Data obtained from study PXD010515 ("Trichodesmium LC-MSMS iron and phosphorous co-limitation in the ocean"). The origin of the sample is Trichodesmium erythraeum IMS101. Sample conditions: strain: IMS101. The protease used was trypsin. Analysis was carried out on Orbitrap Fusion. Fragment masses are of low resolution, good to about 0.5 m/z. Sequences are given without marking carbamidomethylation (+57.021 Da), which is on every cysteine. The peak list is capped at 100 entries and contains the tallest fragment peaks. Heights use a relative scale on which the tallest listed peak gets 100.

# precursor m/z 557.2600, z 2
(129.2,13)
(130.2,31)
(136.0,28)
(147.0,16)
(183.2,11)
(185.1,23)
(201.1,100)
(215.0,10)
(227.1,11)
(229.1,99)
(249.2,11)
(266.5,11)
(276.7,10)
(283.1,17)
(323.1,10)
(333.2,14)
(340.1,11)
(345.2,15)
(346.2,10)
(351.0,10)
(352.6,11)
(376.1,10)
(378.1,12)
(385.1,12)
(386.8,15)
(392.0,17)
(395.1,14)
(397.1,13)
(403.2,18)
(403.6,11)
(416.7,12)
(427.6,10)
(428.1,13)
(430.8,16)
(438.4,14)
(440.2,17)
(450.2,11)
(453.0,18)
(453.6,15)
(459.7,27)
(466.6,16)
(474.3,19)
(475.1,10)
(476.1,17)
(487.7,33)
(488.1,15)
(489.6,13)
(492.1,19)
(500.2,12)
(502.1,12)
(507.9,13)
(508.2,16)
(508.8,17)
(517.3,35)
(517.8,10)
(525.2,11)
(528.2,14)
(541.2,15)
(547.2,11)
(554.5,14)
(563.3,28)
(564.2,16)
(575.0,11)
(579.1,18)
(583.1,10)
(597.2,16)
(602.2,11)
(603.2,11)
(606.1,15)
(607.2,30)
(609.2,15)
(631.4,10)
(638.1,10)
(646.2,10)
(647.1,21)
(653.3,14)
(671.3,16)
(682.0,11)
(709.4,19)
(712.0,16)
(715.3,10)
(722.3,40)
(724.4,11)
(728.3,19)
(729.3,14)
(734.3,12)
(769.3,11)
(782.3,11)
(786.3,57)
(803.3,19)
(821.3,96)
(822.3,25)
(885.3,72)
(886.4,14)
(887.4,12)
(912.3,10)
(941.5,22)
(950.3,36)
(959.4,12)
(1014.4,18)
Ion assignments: y1 = 147.0; y3 = 395.1; y5 = 671.3; y6 = 786.3; y7 = 885.3; y8 = 1014.4; b2 = 229.1; a2 = 201.1; y7 13C = 886.4
Leading candidate: VEVDM(ox)ETFK
Est. probability: 99%
Precursor mass error: -0.5 ppm
Backbone bonds with an ion: 6 of 8
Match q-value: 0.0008
Protein: DUF4382 domain-containing protein (Tery_2785, Q110V8)
Position in protein: 245-253
Organism: Trichodesmium erythraeum